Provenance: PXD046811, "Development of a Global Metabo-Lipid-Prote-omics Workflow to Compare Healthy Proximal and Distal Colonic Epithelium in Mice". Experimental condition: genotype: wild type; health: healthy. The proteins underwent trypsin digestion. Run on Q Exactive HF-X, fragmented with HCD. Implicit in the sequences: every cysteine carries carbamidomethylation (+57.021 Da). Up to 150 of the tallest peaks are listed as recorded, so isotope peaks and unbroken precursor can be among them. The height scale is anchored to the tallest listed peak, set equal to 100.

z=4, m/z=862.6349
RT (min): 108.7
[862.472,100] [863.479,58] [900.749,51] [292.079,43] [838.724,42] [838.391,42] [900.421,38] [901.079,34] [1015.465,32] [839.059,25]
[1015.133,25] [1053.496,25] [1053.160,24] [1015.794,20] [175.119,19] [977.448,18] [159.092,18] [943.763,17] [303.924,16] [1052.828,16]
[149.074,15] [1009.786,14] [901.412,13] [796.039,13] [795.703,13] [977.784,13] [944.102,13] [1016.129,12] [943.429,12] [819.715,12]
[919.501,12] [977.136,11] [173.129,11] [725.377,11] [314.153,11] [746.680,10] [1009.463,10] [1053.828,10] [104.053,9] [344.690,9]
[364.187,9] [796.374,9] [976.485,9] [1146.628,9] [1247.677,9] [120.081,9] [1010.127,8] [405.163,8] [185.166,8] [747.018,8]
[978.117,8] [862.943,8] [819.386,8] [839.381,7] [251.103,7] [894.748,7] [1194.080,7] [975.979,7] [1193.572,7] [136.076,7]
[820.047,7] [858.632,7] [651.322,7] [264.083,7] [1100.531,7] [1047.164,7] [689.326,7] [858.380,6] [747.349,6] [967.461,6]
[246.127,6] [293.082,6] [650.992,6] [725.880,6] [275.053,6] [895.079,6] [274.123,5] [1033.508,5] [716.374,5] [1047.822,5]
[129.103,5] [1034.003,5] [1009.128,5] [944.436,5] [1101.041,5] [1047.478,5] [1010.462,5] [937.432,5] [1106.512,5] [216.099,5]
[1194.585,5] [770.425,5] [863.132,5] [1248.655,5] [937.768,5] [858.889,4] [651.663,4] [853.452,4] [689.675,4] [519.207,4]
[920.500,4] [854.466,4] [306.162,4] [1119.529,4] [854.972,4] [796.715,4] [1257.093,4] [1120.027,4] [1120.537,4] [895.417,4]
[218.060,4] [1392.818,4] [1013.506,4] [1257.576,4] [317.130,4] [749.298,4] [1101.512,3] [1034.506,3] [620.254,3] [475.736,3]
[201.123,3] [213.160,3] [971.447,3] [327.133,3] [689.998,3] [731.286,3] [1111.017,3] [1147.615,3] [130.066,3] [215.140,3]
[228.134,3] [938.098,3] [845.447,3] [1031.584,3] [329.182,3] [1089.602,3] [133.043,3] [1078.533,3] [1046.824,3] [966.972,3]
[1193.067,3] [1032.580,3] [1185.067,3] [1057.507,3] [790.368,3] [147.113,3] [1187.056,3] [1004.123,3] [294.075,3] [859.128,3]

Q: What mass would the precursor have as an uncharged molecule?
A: The m/z less the proton mass (1.00728), all multiplied by 4, is 3446.510 Da.

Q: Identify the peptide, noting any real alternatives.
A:
1. MCINTEWGAFGDDGSLEDIRTEFDRELDR, firm

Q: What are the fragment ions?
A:
imm(M): 104.053
imm(F): 120.081
imm(C(cam)): 133.043
imm(W): 159.092
int SL-CO: 173.129
y1: 175.119
int SL: 201.123
int NT: 216.099
int IN: 228.134
int CI-CO: 246.127
a2: 264.083
int CI: 274.123
b2: 292.079
b2 13C: 293.082
int INT: 329.182
y5++: 344.690
b3: 405.163
y7++: 475.736
b4: 519.207
b5: 620.254
y16+++: 650.992
y16+++ 13C: 651.322
y17+++: 689.326
y11-H2O++: 716.374
y11++: 725.377
y11++ 13C: 725.880
b6-H2O: 731.286
y19+++: 746.680
y19+++ 13C: 747.018
y19+++ 13C2: 747.349
b6: 749.298
y20+++: 795.703
y20+++ 13C: 796.039
y20+++ 13C2: 796.374
y20+++ 13C3: 796.715
y21+++: 819.386
y21+++ 13C: 819.715
y21+++ 13C2: 820.047
y22+++: 838.391
y22+++ 13C: 838.724
y22+++ 13C2: 839.059
parent-NH3++++: 858.380
parent-NH3++++ 13C: 858.632
parent-NH3++++ 13C2: 858.889
y23+++: 900.421
y23+++ 13C: 900.749
y23+++ 13C2: 901.079
y23+++ 13C3: 901.412
y24+++: 943.429
y24+++ 13C: 943.763
y24+++ 13C2: 944.102
y24+++ 13C3: 944.436
y16-H2O++: 966.972
y16-NH3++: 967.461
y16++: 975.979
y16++ 13C: 976.485
y26+++: 1015.133
y26+++ 13C: 1015.465
y26+++ 13C2: 1015.794
y26+++ 13C3: 1016.129
y17++: 1033.508
y17++ 13C: 1034.003
y17++ 13C2: 1034.506
y27+++: 1052.828
y27+++ 13C: 1053.160
y27+++ 13C2: 1053.496
y27+++ 13C3: 1053.828
y19++: 1119.529
y19++ 13C: 1120.027
y19++ 13C2: 1120.537
y20++: 1193.067
y20++ 13C: 1193.572
y20++ 13C2: 1194.080
y20++ 13C3: 1194.585
y22++: 1257.093
Probably co-isolated: SYIITGGLGGFGLELAR (2+), giving b2 251.103, b3 364.187, b9 862.472, y9 919.501, y10 1032.580, y11 1089.602, y12 1146.628, y13 1247.677